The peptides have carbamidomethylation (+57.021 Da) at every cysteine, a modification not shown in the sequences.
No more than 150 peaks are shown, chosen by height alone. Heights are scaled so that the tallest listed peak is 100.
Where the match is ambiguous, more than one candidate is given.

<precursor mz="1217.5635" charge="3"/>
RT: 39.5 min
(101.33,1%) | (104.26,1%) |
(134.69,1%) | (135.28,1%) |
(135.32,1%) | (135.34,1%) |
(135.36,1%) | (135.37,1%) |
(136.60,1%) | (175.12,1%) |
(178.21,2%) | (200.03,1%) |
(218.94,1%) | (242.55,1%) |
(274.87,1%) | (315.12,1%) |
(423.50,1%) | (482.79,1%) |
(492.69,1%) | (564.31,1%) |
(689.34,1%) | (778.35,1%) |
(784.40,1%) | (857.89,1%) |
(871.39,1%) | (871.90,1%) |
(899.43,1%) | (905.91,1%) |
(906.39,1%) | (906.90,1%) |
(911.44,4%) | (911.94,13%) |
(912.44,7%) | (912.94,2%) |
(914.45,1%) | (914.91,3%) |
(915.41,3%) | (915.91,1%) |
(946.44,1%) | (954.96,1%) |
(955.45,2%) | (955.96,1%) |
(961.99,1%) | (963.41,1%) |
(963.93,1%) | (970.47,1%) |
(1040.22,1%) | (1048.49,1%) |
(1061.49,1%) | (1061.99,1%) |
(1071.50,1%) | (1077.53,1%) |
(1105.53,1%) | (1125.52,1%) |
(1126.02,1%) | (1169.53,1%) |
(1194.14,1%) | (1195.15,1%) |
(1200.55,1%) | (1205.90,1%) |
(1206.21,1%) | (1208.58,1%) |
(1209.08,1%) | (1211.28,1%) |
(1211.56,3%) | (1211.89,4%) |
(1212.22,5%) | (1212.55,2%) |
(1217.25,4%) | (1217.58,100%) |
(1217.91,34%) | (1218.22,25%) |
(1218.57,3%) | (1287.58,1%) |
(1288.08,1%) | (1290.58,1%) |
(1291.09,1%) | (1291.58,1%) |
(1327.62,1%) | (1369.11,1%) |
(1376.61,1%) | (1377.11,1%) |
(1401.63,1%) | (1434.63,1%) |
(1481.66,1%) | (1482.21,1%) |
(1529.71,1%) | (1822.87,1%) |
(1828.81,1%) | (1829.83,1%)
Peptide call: RPYTGNPQYSYNNWSPPVQSNETAN(deam)GYFLER (prob. 0.98)
Modified residues: deamidation on N25; Calculated monoisotopic mass: 3649.6498 Da; Precursor error: +5.2 ppm; Intensity explained: 14%; Bond coverage: 17 of 30; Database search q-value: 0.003; Measured neutral mass: 3649.669 Da
Assignments: y1 175.12; y4 564.31; b6 689.34; b13++ 778.35; y6 784.40; b14++ 871.39; y7 899.43; b15-H2O++ 905.91; y16++ 911.94; b8 914.45; b15++ 914.91; y17-H2O++ 946.44; y17++ 955.45; y8 970.47; y18++ 1048.49; b18++ 1061.99; y9 1071.50; b9 1077.53; y19++ 1105.53; b19++ 1125.52; y10 1200.55; precursor-H2O+++ 1211.89; y22++ 1287.58; b22++ 1290.58; b11 1327.62; y23++ 1369.11; b24++ 1376.61; y12 1401.63; y25++ 1481.66; y13 1529.71; y16 1822.87; b15 1828.81

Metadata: Sample details: run type: standard; material: synthetic tryptic peptide pool. Instrument: Orbitrap Fusion ETD; fragmentation: HCD. Fragments were measured at unit resolution, so match them within 0.5 m/z. Material: synthetic peptides.